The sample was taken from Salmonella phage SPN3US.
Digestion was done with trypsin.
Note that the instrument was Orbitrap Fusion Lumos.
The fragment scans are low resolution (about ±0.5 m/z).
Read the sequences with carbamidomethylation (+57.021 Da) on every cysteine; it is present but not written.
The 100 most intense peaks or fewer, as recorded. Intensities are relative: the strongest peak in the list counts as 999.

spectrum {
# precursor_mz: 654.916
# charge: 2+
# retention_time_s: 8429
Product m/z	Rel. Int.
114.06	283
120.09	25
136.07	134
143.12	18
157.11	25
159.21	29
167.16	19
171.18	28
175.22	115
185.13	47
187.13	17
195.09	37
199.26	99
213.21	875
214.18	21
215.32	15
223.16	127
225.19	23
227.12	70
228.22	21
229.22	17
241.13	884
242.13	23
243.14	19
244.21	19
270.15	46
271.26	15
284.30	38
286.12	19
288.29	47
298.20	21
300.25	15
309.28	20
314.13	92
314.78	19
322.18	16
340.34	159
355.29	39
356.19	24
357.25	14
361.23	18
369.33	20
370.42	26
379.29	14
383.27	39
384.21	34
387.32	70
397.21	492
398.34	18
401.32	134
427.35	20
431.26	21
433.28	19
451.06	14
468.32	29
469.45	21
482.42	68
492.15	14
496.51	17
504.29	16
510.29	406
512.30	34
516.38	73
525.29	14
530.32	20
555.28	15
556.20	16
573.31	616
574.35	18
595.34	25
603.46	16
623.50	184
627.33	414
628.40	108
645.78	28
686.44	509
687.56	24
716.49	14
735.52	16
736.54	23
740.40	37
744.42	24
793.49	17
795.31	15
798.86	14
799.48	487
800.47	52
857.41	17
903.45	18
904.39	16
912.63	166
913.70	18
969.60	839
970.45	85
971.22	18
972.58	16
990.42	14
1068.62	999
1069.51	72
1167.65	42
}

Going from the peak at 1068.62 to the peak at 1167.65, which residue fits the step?
Taking the difference yields 99.03, in agreement with valine (V), residue mass 99.07.

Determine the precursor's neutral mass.
1307.817 Da, from (m/z − 1.00728) × 2.

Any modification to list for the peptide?
Yes. The peptide carries the following: acetylation on the N-terminus.

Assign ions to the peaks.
[(175.22, "y1 +R"), (288.29, "y2 +I"), (387.32, "y3 +V"), (516.38, "y4 +E"), (573.31, "y5 +G"), (686.44, "y6 +L"), (799.48, "y7 +L"), (912.63, "y8 +L"), (969.60, "y9 +G"), (1068.62, "y10 +V"), (1167.65, "y11 +V"), (241.13, "b2 +(+42.01)-VV"), (340.34, "b3 +V"), (397.21, "b4 +G"), (510.29, "b5 +L"), (623.50, "b6 +L"), (736.54, "b7 +L"), (157.11, "y1-H2O"), (270.15, "y2-H2O"), (223.16, "b2-H2O"), (114.06, "a1"), (213.21, "a2"), (482.42, "a5"), (398.34, "b4 isotope"), (574.35, "y5 isotope"), (687.56, "y6 isotope"), (800.47, "y7 isotope"), (913.70, "y8 isotope"), (970.45, "y9 isotope"), (1069.51, "y10 isotope")]

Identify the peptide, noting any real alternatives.
(+42.01)-VVVGLLLGEVIR (confidence 90%)

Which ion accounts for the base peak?
That's y10 at m/z 1068.62, in other words the last 10 residues (VGLLLGEVIR), charge 1+.